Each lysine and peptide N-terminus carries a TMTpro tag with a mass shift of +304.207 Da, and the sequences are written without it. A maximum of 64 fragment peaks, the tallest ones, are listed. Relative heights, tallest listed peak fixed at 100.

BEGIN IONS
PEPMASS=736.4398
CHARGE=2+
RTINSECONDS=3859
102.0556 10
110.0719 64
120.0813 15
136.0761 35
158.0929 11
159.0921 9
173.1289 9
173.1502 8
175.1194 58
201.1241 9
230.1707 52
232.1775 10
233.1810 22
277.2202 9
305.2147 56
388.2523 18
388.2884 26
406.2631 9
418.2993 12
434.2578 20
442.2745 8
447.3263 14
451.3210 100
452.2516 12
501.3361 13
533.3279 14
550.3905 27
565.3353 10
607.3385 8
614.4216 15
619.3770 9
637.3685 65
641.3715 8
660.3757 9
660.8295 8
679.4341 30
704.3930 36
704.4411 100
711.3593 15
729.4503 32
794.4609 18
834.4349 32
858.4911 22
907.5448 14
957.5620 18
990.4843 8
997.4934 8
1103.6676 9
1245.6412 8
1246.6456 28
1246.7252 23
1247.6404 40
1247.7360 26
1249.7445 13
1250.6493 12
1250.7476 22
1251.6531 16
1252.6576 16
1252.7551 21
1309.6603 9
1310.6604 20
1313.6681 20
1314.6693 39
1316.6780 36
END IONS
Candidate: M(ox)ILDEVK
Confidence: probable, 90%
Theoretical neutral mass: 1470.8613 Da
Protein: Dystrophin (Dmd, P11531)
Location: 1478-1484
Protein's organism: Mus musculus
Measured neutral mass: 1470.865 Da
Stretches of unproven order: none
Labelled peaks: 451.3210 y1; 704.4411 p-64^2; 305.2147 tag ion; 729.4503 b4-64; 679.4341 y3; 550.3905 y2; 858.4911 b5-64; 794.4609 y4; 957.5620 b6-64; 614.4216 b3-64; 907.5448 y5; 501.3361 b2-64; 452.2516 b1; 102.0556 imm E; 565.3353 b2

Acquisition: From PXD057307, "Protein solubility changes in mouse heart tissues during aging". Taxon: Mus musculus. Recorded for this sample: material: heart tissue; fraction: 40. Protein cleavage by trypsin. How were the spectra acquired? On Q Exactive HF, using HCD.